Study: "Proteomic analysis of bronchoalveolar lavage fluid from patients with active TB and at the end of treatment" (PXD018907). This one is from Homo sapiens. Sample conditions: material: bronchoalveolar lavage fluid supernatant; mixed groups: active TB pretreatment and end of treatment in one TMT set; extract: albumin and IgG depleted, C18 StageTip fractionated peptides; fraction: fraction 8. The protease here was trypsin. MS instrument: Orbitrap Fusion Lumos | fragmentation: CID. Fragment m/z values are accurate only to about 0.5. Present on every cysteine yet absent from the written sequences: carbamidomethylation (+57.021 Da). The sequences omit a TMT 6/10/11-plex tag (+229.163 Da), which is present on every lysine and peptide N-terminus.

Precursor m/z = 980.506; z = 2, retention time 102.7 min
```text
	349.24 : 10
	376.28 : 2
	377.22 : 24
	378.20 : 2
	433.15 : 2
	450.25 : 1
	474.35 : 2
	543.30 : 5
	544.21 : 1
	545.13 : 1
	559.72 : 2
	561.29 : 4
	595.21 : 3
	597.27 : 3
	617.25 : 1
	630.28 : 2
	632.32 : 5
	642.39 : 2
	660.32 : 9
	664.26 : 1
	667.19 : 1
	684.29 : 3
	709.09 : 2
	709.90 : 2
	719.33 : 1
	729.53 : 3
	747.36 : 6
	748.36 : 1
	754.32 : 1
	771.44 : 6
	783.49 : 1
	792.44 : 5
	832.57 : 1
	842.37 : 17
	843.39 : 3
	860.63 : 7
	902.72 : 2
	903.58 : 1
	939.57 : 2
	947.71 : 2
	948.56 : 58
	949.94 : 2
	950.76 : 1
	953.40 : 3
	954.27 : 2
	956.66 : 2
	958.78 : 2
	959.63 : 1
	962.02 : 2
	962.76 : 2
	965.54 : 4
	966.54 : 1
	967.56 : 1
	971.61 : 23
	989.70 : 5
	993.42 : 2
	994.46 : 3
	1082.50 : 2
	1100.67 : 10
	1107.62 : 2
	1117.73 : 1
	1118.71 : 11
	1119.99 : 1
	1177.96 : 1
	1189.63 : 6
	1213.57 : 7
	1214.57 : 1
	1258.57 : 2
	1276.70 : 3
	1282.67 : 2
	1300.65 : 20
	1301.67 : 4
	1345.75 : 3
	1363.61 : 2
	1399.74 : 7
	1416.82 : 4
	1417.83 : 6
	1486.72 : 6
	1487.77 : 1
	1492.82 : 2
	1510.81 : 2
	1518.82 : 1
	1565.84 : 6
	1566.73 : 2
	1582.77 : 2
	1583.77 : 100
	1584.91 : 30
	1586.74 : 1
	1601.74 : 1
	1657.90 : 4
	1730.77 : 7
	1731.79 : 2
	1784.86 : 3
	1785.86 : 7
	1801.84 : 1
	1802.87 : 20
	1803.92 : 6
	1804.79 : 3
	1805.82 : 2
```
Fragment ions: 597.27: y_4 | 684.29: y_5 +S | 771.44: y_6 +S | 842.37: y_7 +A | 1213.57: y_10 +LQ(deam)E | 1300.65: y_11 +S | 1399.74: y_12 +V | 1486.72: y_13 +S | 1583.77: y_14 +P | 792.44: y_14++ | 377.22: b_1 +F | 561.29: b_3 +PS | 660.32: b_4 +V | 747.36: b_5 +S | 860.63: b_6 +L | 989.70: b_7 +Q(deam) | 1118.71: b_8 +E | 1189.63: b_9 +A | 1276.70: b_10 +S | 1657.90: b_13 +SFF | 1785.86: b_14 +Q | 433.15: y_3-NH3 | 953.40: y_8-H2O | 1082.50: y_9-H2O | 1565.84: y_14-H2O | 543.30: b_3-H2O | 642.39: b_4-H2O | 729.53: b_5-H2O | 1345.75: b_11-H2O | 1492.82: b_12-H2O | 349.24: a_1 | 632.32: a_4 | 1100.67: y_9 or b_8-H2O | 378.20: b_1 13C | 544.21: b_3-H2O 13C | 748.36: b_5 13C | 843.39: y_7 13C | 954.27: y_8-H2O 13C | 1214.57: y_10 13C | 1301.67: y_11 13C | 1487.77: y_13 13C | 1584.91: y_14 13C
Candidates, best first:
1. FPSVSLQ(deam)EASSFFQR | near certain, 99%
Mods: deamidation on Q7 | Molecular formula: C87[13C]4H135N20[15N]O27 | Monoisotopic mass: 1958.9941 Da | Share of listed intensity explained: 63% | Cleavages seen: 13 of 14 | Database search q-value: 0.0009 | Species: Homo sapiens | Precursor neutral mass: 1958.997 Da | Residues the ladder does not order: none